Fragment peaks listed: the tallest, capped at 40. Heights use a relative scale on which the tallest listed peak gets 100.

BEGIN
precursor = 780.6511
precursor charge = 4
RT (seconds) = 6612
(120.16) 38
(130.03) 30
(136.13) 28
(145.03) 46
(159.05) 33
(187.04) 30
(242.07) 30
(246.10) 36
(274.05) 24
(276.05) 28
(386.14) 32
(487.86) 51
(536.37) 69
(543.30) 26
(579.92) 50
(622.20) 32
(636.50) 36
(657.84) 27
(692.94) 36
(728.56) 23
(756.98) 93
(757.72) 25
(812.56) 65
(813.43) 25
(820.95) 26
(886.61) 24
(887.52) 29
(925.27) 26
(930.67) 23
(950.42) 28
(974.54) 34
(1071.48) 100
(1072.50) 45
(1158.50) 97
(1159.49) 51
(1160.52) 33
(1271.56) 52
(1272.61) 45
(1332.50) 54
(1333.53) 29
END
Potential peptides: unassigned
Observed mass: 3118.575 Da

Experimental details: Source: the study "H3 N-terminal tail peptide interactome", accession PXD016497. Taxonomy: Xenopus laevis. The sample: material: egg extract; extract: biotinylated H3.3 N-terminal tail peptide pull-down, streptavidin beads. The sample was digested using trypsin. Instrument and fragmentation method: Orbitrap Fusion, HCD. The fragment scans are low resolution (about ±0.5 m/z).